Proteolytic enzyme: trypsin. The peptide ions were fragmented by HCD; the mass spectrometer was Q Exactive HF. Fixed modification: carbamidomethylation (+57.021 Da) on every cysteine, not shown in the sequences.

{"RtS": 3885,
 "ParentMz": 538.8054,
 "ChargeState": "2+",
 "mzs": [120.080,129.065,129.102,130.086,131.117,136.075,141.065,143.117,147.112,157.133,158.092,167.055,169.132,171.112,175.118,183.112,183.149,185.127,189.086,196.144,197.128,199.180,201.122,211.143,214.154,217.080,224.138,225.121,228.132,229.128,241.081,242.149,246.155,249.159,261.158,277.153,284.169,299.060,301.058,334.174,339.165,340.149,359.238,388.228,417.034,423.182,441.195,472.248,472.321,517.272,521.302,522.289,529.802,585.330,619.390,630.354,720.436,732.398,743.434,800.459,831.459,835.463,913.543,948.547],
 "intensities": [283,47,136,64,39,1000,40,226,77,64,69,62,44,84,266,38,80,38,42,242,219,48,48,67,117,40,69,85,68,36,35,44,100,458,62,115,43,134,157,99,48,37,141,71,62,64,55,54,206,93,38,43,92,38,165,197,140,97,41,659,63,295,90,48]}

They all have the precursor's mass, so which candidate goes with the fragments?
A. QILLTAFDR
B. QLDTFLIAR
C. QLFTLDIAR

Answer: B
Match counts for b and y ions: 4 for A, 10 for B and 7 for C.

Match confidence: near certain
Annotated peaks: {"175.118": "y1", "246.155": "y2", "359.238": "y3", "472.321": "y4", "619.390": "y5", "720.436": "y6", "835.463": "y7", "948.547": "y8", "242.149": "b2", "831.459": "b7", "158.092": "y1-17", "229.128": "y2-17", "224.138": "b2-18", "225.121": "b2-17", "339.165": "b3-18", "340.149": "b3-17", "441.195": "b4-17", "214.154": "a2", "529.802": "precursor-18(2+)", "120.080": "Imm-F"}